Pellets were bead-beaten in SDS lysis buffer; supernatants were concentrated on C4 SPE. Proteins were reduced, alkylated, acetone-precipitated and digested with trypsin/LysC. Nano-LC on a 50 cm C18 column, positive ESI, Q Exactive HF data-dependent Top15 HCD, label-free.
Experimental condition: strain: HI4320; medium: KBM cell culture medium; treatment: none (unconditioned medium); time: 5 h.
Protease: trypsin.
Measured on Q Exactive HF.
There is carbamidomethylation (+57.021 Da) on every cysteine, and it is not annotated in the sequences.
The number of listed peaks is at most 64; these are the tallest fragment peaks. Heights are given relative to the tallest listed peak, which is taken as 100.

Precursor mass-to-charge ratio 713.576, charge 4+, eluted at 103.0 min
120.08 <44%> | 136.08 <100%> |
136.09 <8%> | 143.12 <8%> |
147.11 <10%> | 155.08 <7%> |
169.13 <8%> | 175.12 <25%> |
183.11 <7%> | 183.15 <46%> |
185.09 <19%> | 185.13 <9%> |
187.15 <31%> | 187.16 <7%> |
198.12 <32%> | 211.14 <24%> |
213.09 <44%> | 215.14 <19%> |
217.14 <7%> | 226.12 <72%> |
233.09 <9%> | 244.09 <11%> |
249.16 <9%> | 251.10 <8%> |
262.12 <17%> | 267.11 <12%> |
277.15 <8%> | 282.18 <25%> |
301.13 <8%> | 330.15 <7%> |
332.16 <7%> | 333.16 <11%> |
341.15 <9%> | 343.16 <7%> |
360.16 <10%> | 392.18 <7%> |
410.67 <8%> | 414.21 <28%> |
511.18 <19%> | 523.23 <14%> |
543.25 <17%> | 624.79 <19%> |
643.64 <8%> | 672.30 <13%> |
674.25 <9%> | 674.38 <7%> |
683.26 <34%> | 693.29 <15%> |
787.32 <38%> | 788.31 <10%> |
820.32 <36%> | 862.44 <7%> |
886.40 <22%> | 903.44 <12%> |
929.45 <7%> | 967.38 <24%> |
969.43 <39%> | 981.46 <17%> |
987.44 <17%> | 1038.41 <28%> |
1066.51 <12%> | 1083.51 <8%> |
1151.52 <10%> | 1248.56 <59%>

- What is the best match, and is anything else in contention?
  LYHEEDVTLYDPQPIAFHCTCSR
Assignment confidence: firm, 99%

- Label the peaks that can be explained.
  175.12	y1 +R
523.23	y4 +TCS
262.12	y4^2
683.26	y5 +C
820.32	y6 +H
410.67	y6^2
967.38	y7 +F
1038.41	y8 +A
1151.52	y9 +I
1248.56	y10 +P
624.79	y10^2
277.15	b2 +LY
414.21	b3 +H
543.25	b4 +E
672.30	b5 +E
787.32	b6 +D
886.40	b7 +V
987.44	b8 +T
969.43	b8-18
249.16	a2
183.15	int PI-28
185.09	int DP-28
185.13	int IA
187.15	int TL-28
198.12	int PQ-28
211.14	int PI
213.09	int DP
215.14	int TL
226.12	int PQ
282.18	int PIA
301.13	int YH
341.15	int DPQ
392.18	int LYD
511.18	int HEED
120.08	imm(F)
136.08	imm(Y)

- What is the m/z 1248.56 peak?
  Peak at m/z 1248.56, assigned y10: the last 10 residues (PIAFHCTCSR), charge 1+.

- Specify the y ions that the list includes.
  y1, y4, y5, y6, y7, y8, y9 and y10.

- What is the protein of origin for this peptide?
  33 kDa chaperonin (hslO, B4F026, Proteus mirabilis), residues 217 to 239.